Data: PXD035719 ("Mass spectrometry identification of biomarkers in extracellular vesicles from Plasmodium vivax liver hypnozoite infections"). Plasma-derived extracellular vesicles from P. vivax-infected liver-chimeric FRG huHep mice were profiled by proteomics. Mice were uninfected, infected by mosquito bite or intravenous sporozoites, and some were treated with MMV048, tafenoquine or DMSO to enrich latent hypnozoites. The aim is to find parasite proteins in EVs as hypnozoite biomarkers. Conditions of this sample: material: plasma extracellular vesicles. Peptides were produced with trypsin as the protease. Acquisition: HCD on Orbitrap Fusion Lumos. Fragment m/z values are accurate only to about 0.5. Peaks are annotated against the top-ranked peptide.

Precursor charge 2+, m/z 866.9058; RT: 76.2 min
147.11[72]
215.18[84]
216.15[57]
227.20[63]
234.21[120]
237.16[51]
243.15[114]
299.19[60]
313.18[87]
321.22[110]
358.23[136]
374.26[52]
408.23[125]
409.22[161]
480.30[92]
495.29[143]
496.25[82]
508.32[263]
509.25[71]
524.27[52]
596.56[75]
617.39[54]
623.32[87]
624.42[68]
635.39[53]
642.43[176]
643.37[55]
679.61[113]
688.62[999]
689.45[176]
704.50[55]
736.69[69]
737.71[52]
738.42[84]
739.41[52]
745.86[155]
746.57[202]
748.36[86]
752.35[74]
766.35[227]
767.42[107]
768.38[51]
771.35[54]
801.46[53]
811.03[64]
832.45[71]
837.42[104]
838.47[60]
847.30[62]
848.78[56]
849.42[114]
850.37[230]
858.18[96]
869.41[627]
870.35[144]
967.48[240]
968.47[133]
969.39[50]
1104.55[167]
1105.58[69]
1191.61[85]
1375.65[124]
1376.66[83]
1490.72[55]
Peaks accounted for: 147.11 [y1 +K], 234.21 [y2 +S], 321.22 [y3 +S], 408.23 [y4 +S], 495.29 [y5 +S], 642.43 [y6 +F], 771.35 [y7 +E], 967.48 [y9 +VP], 1104.55 [y10 +H], 1191.61 [y11 +S], 596.56 [y11^2+], 1375.65 [y13 +PS], 688.62 [y13^2+], 1490.72 [y14 +D], 745.86 [y14^2+], 243.15 [b2 +IE], 358.23 [b3 +D], 766.35 [b7], 850.37 [y8-H2O], 801.46 [y15-H2O^2+], 524.27 [b5-H2O], 748.36 [b7-H2O], 847.30 [b8-H2O], 215.18 [a2], 738.42 [a7], 837.42 [a8], 858.18 [prec-H2O^2+], 643.37 [y6 isotope], 767.42 [b7 isotope], 968.47 [y9 isotope], 1105.58 [y10 isotope], 1376.66 [y13 isotope]
Best match: IEDPSSHVPEFSSSSK
Certainty: 99%
Chemical formula: C74H113N19O29
Precursor error: +1.1 ppm
Explained intensity: 57%
Cleavages seen: 12 of 15
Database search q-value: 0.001
Neutral mass: 1731.797 Da